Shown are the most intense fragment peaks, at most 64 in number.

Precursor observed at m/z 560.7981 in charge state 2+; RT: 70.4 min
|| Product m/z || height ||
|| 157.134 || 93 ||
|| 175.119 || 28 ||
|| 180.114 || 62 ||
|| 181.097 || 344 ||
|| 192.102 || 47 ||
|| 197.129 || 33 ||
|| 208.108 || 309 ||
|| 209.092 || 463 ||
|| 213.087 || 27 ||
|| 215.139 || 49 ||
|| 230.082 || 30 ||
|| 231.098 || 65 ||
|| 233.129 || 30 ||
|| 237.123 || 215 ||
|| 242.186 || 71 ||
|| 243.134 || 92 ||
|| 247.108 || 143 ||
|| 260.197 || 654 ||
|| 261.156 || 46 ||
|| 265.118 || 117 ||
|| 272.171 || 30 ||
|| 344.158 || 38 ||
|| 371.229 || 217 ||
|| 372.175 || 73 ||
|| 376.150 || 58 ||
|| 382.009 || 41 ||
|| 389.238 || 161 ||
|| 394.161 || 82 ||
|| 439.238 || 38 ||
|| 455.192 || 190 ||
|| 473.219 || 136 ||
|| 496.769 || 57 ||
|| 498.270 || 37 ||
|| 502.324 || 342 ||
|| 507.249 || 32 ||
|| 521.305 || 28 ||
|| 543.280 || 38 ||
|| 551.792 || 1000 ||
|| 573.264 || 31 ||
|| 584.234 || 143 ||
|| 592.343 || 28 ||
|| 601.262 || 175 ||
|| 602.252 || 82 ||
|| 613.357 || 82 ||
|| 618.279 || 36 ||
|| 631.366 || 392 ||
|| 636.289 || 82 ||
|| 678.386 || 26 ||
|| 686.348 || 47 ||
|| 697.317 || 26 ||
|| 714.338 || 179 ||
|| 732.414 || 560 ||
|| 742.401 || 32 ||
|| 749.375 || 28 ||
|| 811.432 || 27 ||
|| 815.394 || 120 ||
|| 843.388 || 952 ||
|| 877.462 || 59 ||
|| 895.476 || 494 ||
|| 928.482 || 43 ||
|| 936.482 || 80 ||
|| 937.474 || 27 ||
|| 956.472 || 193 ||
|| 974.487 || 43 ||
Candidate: QPYTEIEIK
Reliability: 0.99
Calculated mass: 1119.5812 Da
Error: +0.4 ppm
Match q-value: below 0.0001
Source protein: Large ribosomal subunit protein bL21 (rplU, O67560)
Protein's organism: Aquifex aeolicus
Stretches of unproven order: none
Interpreted peaks: 208.11: b2-H2O; 209.09: b2-NH3; 213.09: int TE-H2O; 215.14: int EI-CO; 231.10: int TE; 237.12: int YT-CO; 242.19: y2-H2O; 243.13: int EI; 247.11: int YT-H2O; 260.20: y2; 265.12: int YT; 371.23: y3-H2O; 372.18: int EIE; 376.15: int YTE-H2O; 389.24: y3; 394.16: int YTE; 439.24: y7-H2O^2; 496.77: y8^2; 502.32: y4; 507.25: int YTEI; 551.79: p-H2O^2; 601.26: b5-H2O; 602.25: b5-NH3; 613.36: y5-H2O; 631.37: y5; 732.41: y6; 843.39: b7-H2O; 877.46: y7-H2O; 895.48: y7; 956.47: b8-H2O; 974.49: b8

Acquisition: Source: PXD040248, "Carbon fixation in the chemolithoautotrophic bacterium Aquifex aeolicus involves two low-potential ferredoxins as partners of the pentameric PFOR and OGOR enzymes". Sample organism: Aquifex aeolicus. Sample conditions: strain: VF5; material: cells; medium: SME mineral medium with thiosulfate under H2/CO2; time: late exponential phase; extract: total protein extract (5% SDS), S-Trap digestion. Proteins were proteolysed with trypsin. The spectra come from Q Exactive, and fragmentation was by HCD.